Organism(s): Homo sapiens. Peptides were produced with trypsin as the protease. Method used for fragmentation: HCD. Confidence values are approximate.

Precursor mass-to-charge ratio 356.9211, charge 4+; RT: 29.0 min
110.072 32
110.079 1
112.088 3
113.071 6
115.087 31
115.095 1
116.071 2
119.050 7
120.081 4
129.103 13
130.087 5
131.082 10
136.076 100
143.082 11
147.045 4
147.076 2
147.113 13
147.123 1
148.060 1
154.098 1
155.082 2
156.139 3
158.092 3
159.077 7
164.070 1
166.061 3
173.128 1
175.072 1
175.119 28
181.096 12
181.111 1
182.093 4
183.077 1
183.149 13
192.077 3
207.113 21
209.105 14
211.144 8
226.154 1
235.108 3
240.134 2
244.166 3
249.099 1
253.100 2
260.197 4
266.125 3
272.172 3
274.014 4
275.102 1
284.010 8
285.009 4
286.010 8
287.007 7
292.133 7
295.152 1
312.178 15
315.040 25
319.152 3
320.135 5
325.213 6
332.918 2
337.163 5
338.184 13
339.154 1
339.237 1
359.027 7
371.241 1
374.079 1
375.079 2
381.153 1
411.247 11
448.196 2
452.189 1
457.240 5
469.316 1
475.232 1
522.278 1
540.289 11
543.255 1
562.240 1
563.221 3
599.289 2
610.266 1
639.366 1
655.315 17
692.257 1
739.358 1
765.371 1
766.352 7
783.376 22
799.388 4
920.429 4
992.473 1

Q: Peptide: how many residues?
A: 12 residues in total.

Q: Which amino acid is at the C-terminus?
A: The residue is arginine (R).

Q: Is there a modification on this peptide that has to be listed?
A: None to report.

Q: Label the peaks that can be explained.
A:
175.119 → y1 +R
312.178 → y2 +H
411.247 → y3 +V
540.289 → y4 +E
655.315 → y5 +D
783.376 → y6 +Q
920.429 → y7 +H
143.082 → b2 +AA
158.092 → y1-NH3
295.152 → y2-NH3
522.278 → y4-H2O
765.371 → y6-H2O
766.352 → y6-NH3
115.087 → a2
207.113 → int(AY-CO)
209.105 → int(AH)
235.108 → int(AY)
266.125 → int(HQ)
337.163 → int(QAH)
381.153 → int(HQD)
452.189 → int(AHQD)
110.072 → Imm-H
112.088 → Imm-R-NH3
136.076 → Imm-Y

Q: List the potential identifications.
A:
#1 AAYQAHQDEVHR (prob. 0.99)

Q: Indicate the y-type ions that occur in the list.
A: y1, y2, y3, y4, y5, y6 and y7.

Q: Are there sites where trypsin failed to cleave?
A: No.

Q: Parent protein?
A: Janus kinase and microtubule-interacting protein 1 (JAKMIP1, Q96N16), residues 185 to 196.